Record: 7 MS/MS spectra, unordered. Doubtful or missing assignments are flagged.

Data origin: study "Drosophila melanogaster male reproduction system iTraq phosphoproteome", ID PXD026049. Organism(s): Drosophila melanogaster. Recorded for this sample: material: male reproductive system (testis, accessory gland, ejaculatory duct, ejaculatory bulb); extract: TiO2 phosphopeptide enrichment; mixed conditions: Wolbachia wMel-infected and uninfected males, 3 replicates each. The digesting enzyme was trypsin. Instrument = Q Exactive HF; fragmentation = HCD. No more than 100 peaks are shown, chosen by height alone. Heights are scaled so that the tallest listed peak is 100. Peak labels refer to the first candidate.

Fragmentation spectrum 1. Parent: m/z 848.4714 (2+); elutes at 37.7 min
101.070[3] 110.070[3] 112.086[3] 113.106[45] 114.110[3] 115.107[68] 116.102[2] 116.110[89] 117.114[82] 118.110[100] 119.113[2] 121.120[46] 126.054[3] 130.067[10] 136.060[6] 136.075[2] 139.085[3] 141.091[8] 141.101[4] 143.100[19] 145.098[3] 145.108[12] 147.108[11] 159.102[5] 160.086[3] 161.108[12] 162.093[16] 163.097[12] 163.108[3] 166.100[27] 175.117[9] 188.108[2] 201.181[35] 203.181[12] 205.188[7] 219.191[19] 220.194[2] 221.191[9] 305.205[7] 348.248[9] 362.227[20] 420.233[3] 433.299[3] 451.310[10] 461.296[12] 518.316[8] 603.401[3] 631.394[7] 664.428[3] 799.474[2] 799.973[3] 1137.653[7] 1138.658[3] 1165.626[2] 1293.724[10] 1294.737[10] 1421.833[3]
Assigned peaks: y1 at 451.31, y3 at 664.43, b1 at 362.23, b2 at 461.30, b3 at 518.32, b4 at 631.39, y8-H3PO4 at 1137.65, a2 at 433.30, a4 at 603.40, p-H3PO4^2 at 799.47, imm. R-NH3 at 112.09, whole tag at 305.21, reporter ion at 113.11, reporter ion at 114.11, reporter ion at 115.11, reporter ion at 116.10, reporter ion at 116.11, reporter ion at 117.11, reporter ion at 118.11, reporter ion at 119.11, reporter ion at 121.12, p-H3PO4^2 13C at 799.97, y8-H3PO4 13C at 1138.66
Best match: (+304.21)-GVGIFSS(+79.97)GRK(+304.21) (low, 40%); or (+304.21)-GVGIFS(+79.97)SGRK(+304.21) (very low, 30%); or anything else (very low, 30%)

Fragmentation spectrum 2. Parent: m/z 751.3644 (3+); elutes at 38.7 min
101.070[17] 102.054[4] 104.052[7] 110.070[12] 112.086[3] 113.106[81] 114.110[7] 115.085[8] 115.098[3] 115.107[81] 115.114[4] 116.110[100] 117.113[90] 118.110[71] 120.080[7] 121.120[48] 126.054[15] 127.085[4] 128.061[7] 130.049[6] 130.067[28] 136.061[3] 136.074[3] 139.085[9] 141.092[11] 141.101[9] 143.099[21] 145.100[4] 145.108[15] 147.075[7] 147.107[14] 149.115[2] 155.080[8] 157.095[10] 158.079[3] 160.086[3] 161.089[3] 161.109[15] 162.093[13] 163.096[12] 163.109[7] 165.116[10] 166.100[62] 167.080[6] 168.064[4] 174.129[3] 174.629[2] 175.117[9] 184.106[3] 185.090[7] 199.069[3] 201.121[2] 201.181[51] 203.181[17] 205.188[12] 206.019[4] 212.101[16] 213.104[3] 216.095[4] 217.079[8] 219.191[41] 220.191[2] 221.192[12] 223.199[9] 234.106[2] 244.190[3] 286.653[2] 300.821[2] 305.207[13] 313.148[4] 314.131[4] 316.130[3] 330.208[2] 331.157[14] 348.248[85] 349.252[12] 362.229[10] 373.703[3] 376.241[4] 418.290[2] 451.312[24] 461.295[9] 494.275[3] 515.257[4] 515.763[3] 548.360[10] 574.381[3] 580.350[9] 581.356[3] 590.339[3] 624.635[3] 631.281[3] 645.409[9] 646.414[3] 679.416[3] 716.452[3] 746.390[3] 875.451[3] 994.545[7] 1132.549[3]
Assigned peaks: nothing assigned
Best match: no peptide assigned

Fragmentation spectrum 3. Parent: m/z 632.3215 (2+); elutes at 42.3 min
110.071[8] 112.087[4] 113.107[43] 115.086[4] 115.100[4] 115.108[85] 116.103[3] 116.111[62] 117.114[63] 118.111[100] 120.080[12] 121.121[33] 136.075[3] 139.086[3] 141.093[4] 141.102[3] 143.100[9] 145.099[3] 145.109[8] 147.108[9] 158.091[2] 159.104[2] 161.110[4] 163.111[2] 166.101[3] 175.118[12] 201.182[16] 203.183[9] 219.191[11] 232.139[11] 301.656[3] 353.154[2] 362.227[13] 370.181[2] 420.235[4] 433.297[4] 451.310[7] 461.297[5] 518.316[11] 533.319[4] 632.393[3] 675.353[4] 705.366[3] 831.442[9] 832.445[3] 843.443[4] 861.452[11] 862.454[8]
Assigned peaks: y1 at 175.12, y2 at 232.14, b1 at 362.23, b2 at 461.30, b3 at 518.32, y1-NH3 at 158.09, y7-H3PO4 at 705.37, a2 at 433.30, imm. R-NH3 at 112.09, reporter ion at 113.11, reporter ion at 115.11, reporter ion at 116.10, reporter ion at 116.11, reporter ion at 117.11, reporter ion at 118.11, reporter ion at 121.12
Best match: (+304.21)-GVGIFSS(+79.97)GR (low, 45%); or (+304.21)-GVGIFS(+79.97)SGR (very low, 15%); or anything else (low, 40%)

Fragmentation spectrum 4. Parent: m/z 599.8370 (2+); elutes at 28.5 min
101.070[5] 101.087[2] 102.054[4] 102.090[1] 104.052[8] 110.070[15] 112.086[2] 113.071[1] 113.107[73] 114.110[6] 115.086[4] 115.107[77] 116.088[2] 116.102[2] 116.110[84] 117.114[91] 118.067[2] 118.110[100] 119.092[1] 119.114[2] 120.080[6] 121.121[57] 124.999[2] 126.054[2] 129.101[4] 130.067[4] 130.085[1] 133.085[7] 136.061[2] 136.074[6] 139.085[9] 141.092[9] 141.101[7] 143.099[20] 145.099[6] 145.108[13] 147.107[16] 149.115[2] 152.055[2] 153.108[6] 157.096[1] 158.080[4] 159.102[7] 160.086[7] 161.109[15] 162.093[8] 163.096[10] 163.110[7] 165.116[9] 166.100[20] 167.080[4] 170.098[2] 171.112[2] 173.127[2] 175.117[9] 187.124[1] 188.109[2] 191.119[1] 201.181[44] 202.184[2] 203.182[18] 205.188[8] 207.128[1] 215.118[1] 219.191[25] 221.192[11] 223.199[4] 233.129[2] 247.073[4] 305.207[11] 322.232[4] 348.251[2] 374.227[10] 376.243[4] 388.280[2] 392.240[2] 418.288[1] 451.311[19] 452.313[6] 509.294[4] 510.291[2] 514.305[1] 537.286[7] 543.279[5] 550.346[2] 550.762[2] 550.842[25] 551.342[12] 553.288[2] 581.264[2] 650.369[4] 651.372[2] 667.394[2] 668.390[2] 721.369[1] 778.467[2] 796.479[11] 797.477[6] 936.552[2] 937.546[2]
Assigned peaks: nothing assigned
Best match: no peptide assigned

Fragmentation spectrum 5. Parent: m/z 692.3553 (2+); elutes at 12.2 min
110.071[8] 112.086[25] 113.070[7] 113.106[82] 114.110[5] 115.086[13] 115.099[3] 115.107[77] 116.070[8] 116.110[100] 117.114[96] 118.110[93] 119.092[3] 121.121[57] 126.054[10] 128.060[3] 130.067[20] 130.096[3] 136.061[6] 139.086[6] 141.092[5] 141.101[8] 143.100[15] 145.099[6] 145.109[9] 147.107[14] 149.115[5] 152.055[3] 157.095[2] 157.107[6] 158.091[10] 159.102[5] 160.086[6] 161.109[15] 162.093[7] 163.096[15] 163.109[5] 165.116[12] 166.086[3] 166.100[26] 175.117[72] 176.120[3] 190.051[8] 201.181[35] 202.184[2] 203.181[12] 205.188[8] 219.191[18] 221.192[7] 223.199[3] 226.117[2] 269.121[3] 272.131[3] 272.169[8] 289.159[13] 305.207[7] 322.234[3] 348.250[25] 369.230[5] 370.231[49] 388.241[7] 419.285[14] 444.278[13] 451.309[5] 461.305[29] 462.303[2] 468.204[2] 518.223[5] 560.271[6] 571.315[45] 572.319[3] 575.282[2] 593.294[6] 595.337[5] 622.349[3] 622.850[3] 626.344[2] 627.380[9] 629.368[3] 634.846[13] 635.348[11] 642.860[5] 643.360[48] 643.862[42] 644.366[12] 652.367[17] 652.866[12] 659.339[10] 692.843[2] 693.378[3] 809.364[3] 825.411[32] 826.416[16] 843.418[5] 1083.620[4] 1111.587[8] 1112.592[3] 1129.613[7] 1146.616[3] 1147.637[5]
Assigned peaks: y1 at 175.12, y6 at 560.27, y7 at 659.34, b1 at 461.31, y1-H2O at 157.11, y1-NH3 at 158.09, y6-NH3^2 at 272.13, y9-H3PO4 at 825.41, b3-H3PO4 at 627.38, b9-H3PO4 at 1111.59, p-H3PO4^2 at 643.36, imm. R-NH3 at 112.09, whole tag at 305.21, reporter ion at 113.11, reporter ion at 114.11, reporter ion at 115.11, reporter ion at 116.11, reporter ion at 117.11, reporter ion at 118.11, reporter ion at 121.12, y1 13C at 176.12, p-H3PO4^2 13C at 643.86, p-H3PO4^2 13C2 at 644.37, y9-H3PO4 13C at 826.42, b9-H3PO4 13C at 1112.59
Best match: (+304.21)-RPS(+79.97)VGGAAER (fairly high, 90%)
Share of listed intensity explained: 56%
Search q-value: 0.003
Protein match: RE74585p (Dmel\CG9775, Q9VN39)
Protein positions: 152-161
Species: Drosophila melanogaster

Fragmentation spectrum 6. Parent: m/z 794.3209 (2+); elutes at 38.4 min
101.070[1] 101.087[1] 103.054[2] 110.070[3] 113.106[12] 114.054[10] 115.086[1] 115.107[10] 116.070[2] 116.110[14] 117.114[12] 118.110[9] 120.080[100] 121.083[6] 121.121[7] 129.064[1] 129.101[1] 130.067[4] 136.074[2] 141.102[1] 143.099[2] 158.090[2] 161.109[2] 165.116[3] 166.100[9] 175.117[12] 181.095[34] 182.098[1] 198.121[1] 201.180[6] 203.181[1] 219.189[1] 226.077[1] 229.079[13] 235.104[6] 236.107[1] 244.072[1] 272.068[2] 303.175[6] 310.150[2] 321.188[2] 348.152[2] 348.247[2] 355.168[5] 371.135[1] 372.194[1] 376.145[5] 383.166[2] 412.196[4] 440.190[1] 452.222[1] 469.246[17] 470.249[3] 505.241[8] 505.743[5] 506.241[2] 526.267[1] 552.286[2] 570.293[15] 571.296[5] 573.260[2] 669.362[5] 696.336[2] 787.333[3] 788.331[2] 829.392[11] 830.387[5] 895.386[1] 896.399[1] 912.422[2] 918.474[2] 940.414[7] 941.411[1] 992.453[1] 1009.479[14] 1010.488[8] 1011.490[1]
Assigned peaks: nothing assigned
Best match: no confident match

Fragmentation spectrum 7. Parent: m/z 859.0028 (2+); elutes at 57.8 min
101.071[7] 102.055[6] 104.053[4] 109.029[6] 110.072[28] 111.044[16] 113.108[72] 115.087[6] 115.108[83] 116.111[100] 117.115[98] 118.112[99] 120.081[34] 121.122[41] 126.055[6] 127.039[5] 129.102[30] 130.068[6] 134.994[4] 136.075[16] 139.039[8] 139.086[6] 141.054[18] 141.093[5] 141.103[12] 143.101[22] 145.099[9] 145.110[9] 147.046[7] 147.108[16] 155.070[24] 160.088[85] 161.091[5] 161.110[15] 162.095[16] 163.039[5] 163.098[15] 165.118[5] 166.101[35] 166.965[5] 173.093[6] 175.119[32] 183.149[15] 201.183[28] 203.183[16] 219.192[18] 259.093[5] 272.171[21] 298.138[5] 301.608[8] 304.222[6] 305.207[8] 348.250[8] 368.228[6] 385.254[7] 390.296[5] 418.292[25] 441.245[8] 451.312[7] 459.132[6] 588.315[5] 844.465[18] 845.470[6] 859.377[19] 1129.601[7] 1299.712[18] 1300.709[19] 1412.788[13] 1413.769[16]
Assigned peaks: y1 at 175.12, y3 at 385.25, y7 at 844.47, y10 at 1129.60, y12 at 1299.71, b1 at 418.29, y3-NH3 at 368.23, a1 at 390.30, reporter ion at 113.11, reporter ion at 115.11, reporter ion at 116.11, reporter ion at 117.12, reporter ion at 118.11, reporter ion at 121.12, y7 13C at 845.47, y12 13C at 1300.71
Best match: (+304.21)-IGIGLDC(+57.02)SVIPLR (medium, 75%); or anything else (very low, 25%)